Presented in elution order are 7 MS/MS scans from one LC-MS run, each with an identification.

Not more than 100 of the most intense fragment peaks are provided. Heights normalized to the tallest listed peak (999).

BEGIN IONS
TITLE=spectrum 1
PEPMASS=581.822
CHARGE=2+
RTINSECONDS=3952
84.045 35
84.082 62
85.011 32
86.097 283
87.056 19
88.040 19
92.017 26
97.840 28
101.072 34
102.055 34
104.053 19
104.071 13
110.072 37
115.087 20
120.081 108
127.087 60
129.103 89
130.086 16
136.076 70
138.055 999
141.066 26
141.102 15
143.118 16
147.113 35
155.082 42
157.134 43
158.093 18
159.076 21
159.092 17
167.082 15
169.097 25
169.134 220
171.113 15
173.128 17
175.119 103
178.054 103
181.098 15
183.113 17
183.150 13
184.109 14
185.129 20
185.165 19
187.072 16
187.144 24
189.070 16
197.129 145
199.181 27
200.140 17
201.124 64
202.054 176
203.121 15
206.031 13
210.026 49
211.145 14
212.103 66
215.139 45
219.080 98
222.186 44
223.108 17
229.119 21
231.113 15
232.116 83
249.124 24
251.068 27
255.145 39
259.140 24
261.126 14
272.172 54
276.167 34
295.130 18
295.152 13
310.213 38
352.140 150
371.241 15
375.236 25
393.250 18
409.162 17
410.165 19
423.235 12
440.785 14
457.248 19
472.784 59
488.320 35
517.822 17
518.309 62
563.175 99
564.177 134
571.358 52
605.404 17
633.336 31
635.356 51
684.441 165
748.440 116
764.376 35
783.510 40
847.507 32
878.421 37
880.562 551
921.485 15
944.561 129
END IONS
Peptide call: AM[+15.9949]PVIM[+15.9949]LVTR - 0.99
Elemental formula: C50H91N13O14S2
Monoisotopic mass: 1161.6250 Da
Labelled peaks: 86.097 [imm. L/I], 104.053 [imm. M], 155.082 [b2-CH4SO], 158.093 [y1-NH3], 175.119 [y1], 219.080 [b2], 259.140 [y2-NH3], 276.167 [y2], 375.236 [y3], 440.785 [y8-CH4SO^2], 472.784 [y8^2], 488.320 [y4], 571.358 [y5-CH4SO], 635.356 [y5], 684.441 [y6-CH4SO], 748.440 [y6], 783.510 [y7-CH4SO], 847.507 [y7], 880.562 [y8-CH4SO], 944.561 [y8]

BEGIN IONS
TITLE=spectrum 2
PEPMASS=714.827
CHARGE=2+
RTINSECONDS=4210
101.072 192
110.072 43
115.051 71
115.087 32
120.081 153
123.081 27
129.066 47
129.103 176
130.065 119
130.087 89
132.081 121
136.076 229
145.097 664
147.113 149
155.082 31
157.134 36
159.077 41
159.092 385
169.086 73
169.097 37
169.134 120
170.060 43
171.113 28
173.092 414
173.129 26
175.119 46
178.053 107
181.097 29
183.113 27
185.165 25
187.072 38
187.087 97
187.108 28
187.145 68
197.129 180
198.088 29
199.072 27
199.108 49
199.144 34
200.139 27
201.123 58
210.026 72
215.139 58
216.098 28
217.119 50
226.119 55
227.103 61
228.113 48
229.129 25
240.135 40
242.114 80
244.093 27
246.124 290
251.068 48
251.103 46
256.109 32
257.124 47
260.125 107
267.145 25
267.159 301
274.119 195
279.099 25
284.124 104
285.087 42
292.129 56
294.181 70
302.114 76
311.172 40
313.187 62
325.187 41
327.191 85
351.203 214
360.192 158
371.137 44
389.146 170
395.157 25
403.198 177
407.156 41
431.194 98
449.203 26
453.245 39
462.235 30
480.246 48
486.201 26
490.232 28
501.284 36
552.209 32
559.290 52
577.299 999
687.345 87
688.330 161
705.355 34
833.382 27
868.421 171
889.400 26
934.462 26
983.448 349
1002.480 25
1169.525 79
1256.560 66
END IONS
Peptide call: TASWDYQPEGFK - 0.99
Elemental formula: C66H89N15O21
Monoisotopic mass: 1427.6357 Da
Labelled peaks: 101.072 [imm. Q], 120.081 [imm. F], 129.103 [y1-H2O], 130.087 [y1-NH3], 136.076 [imm. Y], 145.097 [a2], 147.113 [y1], 155.082 [b2-H2O], 159.077 [int(AS)], 159.092 [imm. W], 173.092 [b2], 187.072 [int(EG)], 199.108 [int(PE-CO)], 226.119 [int(QP)], 227.103 [int(PE)], 242.114 [b3-H2O], 246.124 [int(SW-CO)], 251.103 [int(DY-CO)], 256.109 [int(SW-H2O)], 260.125 [b3], 274.119 [int(SW)], 279.099 [int(DY)], 284.124 [int(PEG)], 292.129 [int(YQ)], 294.181 [y2], 302.114 [int(WD)], 351.203 [y3], 371.137 [int(SWD-H2O)], 389.146 [int(SWD)], 407.156 [int(DYQ)], 431.194 [int(PEGF)], 462.235 [y4-H2O], 480.246 [y4], 552.209 [int(SWDY)], 559.290 [y5-H2O], 577.299 [y5], 687.345 [y6-H2O], 688.330 [y6-NH3], 705.355 [y6], 868.421 [y7], 983.448 [y8], 1169.525 [y9], 1256.560 [y10]

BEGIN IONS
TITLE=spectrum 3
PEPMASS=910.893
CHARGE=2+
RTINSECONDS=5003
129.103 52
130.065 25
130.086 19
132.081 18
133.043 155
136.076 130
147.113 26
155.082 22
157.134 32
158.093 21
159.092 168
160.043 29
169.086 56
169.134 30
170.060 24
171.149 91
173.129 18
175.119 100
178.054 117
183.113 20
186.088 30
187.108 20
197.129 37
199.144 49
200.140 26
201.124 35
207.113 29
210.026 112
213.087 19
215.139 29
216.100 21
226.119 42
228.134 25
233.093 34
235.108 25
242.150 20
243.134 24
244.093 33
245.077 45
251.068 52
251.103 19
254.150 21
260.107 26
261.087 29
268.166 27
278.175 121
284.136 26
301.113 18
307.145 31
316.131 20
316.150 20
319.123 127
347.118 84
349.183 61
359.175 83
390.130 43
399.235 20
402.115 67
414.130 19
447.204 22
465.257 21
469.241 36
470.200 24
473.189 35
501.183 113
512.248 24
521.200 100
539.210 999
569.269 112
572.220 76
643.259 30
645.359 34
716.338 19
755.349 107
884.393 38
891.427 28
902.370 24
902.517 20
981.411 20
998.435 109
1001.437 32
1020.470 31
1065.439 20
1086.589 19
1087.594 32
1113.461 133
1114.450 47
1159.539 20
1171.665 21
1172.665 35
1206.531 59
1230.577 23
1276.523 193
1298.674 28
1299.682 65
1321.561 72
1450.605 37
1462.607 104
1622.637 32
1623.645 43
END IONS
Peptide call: VVC[+57.0215]WYDNEWGYSSR - 0.99
Elemental formula: C82H109N21O25S
Monoisotopic mass: 1819.7624 Da
Labelled peaks: 133.043 [imm. C(cam)], 136.076 [imm. Y], 158.093 [y1-NH3], 159.092 [imm. W], 171.149 [a2], 175.119 [y1], 199.144 [b2], 349.183 [y3], 359.175 [b3], 512.248 [y4], 569.269 [y5], 755.349 [y6], 884.393 [y7], 902.370 [prec-NH3^2], 981.411 [y8-NH3], 998.435 [y8], 1113.461 [y9], 1276.523 [y10], 1462.607 [y11], 1622.637 [y12], 1623.645 [y12 M+1]

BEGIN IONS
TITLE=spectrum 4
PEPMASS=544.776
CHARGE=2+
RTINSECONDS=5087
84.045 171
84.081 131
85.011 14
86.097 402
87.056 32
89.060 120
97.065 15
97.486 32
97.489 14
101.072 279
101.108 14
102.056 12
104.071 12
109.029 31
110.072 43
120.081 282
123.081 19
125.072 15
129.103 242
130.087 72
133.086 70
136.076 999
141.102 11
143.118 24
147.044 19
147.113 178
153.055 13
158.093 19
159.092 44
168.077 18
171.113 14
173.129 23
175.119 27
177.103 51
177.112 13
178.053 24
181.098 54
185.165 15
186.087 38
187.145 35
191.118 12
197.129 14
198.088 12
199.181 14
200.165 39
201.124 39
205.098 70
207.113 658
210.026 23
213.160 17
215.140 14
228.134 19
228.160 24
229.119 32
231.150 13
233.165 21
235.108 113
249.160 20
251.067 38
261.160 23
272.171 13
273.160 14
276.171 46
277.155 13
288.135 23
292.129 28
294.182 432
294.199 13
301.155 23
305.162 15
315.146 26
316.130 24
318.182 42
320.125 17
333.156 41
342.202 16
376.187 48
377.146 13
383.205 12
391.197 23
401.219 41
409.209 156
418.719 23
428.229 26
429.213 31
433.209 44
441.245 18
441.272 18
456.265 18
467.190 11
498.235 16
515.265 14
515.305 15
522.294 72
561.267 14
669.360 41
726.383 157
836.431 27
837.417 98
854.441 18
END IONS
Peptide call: AYQGFLDFK - 0.99
Elemental formula: C53H73N11O14
Monoisotopic mass: 1087.5338 Da
Labelled peaks: 84.045 [imm. Q-NH3], 84.081 [imm. K-NH3], 86.097 [imm. L/I], 101.072 [imm. Q], 101.108 [imm. K], 120.081 [imm. F], 129.103 [y1-H2O], 130.087 [y1-NH3], 136.076 [imm. Y], 147.113 [y1], 158.093 [int(QG-CO)], 177.103 [int(GF-CO)], 186.087 [int(QG)], 201.124 [int(LD-CO)], 205.098 [int(GF)], 207.113 [a2], 229.119 [int(LD)], 233.165 [int(FL-CO)], 235.108 [b2], 261.160 [int(FL)], 276.171 [y2-H2O], 277.155 [y2-NH3], 292.129 [int(YQ)], 294.182 [y2], 318.182 [int(GFL)], 333.156 [int(QGF)], 376.187 [int(FLD)], 391.197 [y3-H2O], 409.209 [y3], 418.719 [y7-H2O^2], 433.209 [int(GFLD)], 522.294 [y4], 669.360 [y5], 726.383 [y6], 836.431 [y7-H2O], 837.417 [y7-NH3], 854.441 [y7]

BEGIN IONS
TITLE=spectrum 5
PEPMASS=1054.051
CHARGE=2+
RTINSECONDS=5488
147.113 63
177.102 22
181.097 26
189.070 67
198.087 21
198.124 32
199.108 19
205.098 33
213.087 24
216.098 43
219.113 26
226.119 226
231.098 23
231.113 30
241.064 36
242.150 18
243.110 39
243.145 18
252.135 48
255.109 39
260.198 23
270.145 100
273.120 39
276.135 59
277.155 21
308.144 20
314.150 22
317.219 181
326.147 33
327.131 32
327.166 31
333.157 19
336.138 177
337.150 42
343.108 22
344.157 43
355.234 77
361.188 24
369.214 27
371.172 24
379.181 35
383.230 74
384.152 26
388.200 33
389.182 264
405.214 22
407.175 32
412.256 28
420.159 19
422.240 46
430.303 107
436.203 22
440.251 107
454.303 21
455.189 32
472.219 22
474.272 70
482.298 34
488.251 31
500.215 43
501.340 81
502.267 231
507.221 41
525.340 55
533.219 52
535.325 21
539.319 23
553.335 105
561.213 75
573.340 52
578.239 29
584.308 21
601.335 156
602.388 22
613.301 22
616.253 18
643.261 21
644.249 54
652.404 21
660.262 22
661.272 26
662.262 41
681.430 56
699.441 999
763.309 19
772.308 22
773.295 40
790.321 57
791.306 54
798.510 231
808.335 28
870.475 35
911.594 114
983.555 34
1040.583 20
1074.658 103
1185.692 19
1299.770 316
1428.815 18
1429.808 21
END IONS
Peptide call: MGFAGNTEPQYIVPTAIGIK - 0.99
Elemental formula: C96H151N23O28S
Monoisotopic mass: 2106.0820 Da
Labelled peaks: 147.113 [y1], 177.102 [int(GF-CO)], 181.097 [int(PT-H2O)], 189.070 [b2], 198.087 [int(NT-H2O)], 198.124 [int(PQ-CO)], 199.108 [int(PT)], 205.098 [int(GF)], 213.087 [int(TE-H2O)], 216.098 [int(NT)], 219.113 [int(FA)], 226.119 [int(PQ)], 231.098 [int(TE)], 242.150 [int(AIG)], 243.110 [int(AGN)], 252.135 [int(PTA-H2O)], 255.109 [int(GNT-H2O)], 260.198 [y2], 270.145 [int(PTA)], 273.120 [int(GNT)], 276.135 [int(GFA)], 277.155 [int(YI)], 308.144 [a3], 317.219 [y3], 333.157 [int(GFAG)], 336.138 [b3], 344.157 [int(AGNT)], 355.234 [int(AIGI)], 369.214 [int(VPTA)], 379.181 [a4], 383.230 [int(PTAI)], 389.182 [int(PQY)], 405.214 [int(QYI)], 407.175 [b4], 430.303 [y4], 440.251 [int(PTAIG)], 501.340 [y5], 502.267 [int(PQYI)], 553.335 [int(PTAIGI)], 561.213 [b6-NH3], 578.239 [b6], 601.335 [int(PQYIV)], 602.388 [y6], 661.272 [b7-H2O], 662.262 [b7-NH3], 681.430 [y7-H2O], 699.441 [y7], 790.321 [b8-H2O], 791.306 [b8-NH3], 798.510 [y8], 808.335 [b8], 911.594 [y9], 1074.658 [y10], 1185.692 [y11-NH3], 1299.770 [y12], 1428.815 [y13], 1429.808 [y13 M+1]

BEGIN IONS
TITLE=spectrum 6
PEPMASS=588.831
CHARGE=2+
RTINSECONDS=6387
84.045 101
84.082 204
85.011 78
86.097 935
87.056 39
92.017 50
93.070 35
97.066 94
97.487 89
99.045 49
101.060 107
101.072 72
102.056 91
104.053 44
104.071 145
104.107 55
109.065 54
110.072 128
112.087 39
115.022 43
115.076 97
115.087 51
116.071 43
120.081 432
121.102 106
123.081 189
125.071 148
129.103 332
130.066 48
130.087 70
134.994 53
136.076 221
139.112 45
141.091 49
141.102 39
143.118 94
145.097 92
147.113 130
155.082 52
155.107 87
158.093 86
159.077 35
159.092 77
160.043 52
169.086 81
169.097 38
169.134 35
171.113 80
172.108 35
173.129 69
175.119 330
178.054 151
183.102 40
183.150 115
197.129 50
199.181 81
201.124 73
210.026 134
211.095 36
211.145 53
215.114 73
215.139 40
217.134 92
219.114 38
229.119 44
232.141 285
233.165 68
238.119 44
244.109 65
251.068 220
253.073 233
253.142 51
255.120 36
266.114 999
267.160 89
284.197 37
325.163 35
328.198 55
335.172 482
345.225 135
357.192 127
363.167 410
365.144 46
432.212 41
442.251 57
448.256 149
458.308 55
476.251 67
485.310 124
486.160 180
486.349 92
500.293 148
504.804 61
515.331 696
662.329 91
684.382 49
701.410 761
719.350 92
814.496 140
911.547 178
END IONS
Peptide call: [-17.0265]-QGPPLWGLIGR - 0.99
Elemental formula: C56H85N15O13
Monoisotopic mass: 1175.6451 Da
Labelled peaks: 84.045 [a1], 86.097 [imm. L/I], 101.072 [imm. Q], 112.087 [imm. R-NH3], 143.118 [int(GL-CO)], 155.082 [int(GP)], 158.093 [y1-NH3], 159.092 [imm. W], 171.113 [int(GL)], 175.119 [y1], 183.150 [int(PL-CO)], 211.145 [int(PL)], 215.114 [y2-NH3], 232.141 [y2], 238.119 [a3], 244.109 [int(WG)], 266.114 [b3], 284.197 [int(GLI)], 328.198 [y3-NH3], 335.172 [a4], 345.225 [y3], 357.192 [int(LWG)], 363.167 [b4], 448.256 [a5], 458.308 [y4], 476.251 [b5], 504.804 [y9^2], 515.331 [y5], 662.329 [b6], 684.382 [y6-NH3], 701.410 [y6], 719.350 [b7], 814.496 [y7], 911.547 [y8]

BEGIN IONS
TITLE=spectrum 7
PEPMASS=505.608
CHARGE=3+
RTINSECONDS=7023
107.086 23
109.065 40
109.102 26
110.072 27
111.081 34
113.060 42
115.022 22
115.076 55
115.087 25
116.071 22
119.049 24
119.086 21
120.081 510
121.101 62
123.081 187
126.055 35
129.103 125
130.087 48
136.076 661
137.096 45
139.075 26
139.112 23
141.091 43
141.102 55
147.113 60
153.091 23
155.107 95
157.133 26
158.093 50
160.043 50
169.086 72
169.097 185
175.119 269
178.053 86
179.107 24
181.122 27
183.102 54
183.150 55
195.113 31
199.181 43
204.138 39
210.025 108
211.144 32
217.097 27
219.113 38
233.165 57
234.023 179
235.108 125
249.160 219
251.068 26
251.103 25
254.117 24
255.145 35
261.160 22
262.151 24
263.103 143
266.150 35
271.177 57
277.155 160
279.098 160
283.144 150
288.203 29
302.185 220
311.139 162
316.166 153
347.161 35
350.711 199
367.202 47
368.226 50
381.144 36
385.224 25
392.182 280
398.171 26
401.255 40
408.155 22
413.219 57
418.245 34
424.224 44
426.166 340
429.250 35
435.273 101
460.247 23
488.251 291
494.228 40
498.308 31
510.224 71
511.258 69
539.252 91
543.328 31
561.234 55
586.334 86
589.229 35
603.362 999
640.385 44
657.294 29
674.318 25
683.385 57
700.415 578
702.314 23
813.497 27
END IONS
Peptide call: IYDFYLPPAFLR - 0.99
Elemental formula: C77H107N15O17
Monoisotopic mass: 1513.7969 Da
Labelled peaks: 120.081 [imm. F], 136.076 [imm. Y], 141.102 [int(PA-CO)], 158.093 [y1-NH3], 169.097 [int(PA)], 175.119 [y1], 183.150 [int(LP-CO)], 195.113 [int(PP)], 211.144 [int(LP)], 219.113 [int(AF)], 233.165 [int(FL-CO)], 235.108 [int(DF-CO)], 249.160 [a2], 251.103 [int(YD-CO)], 261.160 [int(FL)], 263.103 [int(DF)], 266.150 [int(PPA)], 271.177 [y2-NH3], 277.155 [b2], 279.098 [int(YD)], 283.144 [int(FY-CO)], 288.203 [y2], 302.185 [y5^2], 311.139 [int(FY)], 316.166 [int(PAF)], 350.711 [y6^2], 392.182 [b3], 413.219 [int(PPAF)], 418.245 [y3-NH3], 424.224 [int(FYL)], 426.166 [int(YDF)], 429.250 [int(PAFL)], 435.273 [y3], 511.258 [a4], 539.252 [b4], 586.334 [y5-NH3], 589.229 [int(YDFY)], 603.362 [y5], 674.318 [a5], 683.385 [y6-NH3], 700.415 [y6], 702.314 [b5], 813.497 [y7]

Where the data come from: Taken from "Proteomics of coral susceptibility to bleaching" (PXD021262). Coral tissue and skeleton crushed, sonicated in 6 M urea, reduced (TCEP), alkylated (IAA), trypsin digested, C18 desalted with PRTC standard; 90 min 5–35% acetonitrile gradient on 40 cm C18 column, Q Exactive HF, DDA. Sample conditions: organism: Montipora capitata; material: coral tissue and skeletal matrix. Digestion protease: trypsin. MS/MS fragmentation: HCD.